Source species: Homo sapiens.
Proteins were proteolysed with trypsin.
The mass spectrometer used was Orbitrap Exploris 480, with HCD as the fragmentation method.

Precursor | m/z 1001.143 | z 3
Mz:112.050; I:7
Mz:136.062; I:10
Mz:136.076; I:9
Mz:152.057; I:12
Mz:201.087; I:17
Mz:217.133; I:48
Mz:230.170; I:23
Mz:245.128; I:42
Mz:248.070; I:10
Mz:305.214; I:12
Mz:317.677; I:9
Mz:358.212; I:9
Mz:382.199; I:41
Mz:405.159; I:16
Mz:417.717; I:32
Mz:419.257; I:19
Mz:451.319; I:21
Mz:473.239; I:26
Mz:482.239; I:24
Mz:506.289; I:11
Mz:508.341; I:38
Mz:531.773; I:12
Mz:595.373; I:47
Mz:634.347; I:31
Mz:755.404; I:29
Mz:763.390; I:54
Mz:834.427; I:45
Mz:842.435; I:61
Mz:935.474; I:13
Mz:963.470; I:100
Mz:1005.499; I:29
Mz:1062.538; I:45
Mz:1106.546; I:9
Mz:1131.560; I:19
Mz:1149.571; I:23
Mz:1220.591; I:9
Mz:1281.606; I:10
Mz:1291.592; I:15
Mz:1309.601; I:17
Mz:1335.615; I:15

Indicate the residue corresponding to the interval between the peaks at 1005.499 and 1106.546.
Difference 101.047, in line with threonine (T) (residue mass 101.048).

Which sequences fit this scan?
[TMTpro]-NSQEAEVSC[Carbamidomethyl]PFIDNTYSC[Carbamidomethyl]SGK[TMTpro]
Assignment confidence: secure
Alternatives: -

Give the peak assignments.
963.470	b6
842.435	y5
763.390	b4
217.133	internal-PF-CO
595.373	y3
834.427	b5
1062.538	b7
245.128	internal-PF
508.341	y2
634.347	b3
755.404	y4
1005.499	y6
473.239	internal-PFID
1149.571	b8
451.319	y1
1131.560	b8-H2O
419.257	b1
1309.601	b9
201.087	internal-EA
405.159	internal-C[Carbamidomethyl]PF
1291.592	b9-H2O
1335.615	y9
935.474	a6
305.214	whole tag
506.289	b2
248.070	internal-SC[Carbamidomethyl]
1281.606	a9
358.212	internal-PFI
1106.546	y7
1220.591	y8
136.076	imm. Y